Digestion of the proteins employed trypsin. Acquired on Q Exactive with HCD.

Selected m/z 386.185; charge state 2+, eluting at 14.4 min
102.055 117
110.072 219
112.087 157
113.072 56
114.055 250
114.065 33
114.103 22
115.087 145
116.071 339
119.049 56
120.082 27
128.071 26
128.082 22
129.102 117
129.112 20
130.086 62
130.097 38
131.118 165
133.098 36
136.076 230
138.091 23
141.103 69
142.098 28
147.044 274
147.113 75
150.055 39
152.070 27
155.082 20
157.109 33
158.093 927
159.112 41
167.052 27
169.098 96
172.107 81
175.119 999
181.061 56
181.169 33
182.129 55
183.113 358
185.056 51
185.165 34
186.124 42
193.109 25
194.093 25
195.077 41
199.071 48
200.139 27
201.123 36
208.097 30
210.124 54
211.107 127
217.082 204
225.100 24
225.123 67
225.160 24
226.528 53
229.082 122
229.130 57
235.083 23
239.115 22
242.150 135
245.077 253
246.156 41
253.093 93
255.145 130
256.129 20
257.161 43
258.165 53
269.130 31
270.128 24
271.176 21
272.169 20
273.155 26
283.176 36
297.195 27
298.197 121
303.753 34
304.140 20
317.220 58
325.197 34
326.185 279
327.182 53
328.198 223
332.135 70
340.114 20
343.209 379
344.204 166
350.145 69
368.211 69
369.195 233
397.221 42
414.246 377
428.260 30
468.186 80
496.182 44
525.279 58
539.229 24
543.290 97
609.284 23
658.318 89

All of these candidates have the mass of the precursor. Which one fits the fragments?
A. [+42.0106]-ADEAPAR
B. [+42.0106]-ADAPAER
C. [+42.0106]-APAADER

Answer: A, [+42.0106]-ADEAPAR.

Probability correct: 0.99
Fragment assignments: y(1) = 175.119; y(1)-NH3 = 158.093; y(3) = 343.209; y(4) = 414.246; y(3)-NH3 = 326.185; b(1) = 114.055; immonium R-NH3 = 112.087; b(2) = 229.082; immonium E = 102.055; y(5) = 543.290; y(6) = 658.318; y(5)-H2O = 525.279; y(2)-NH3 = 229.130; y(4)-NH3 = 397.221; y(2) = 246.156; y(3)-H2O = 325.197; y(1)-H2O = 157.109; b(3)-H2O = 340.114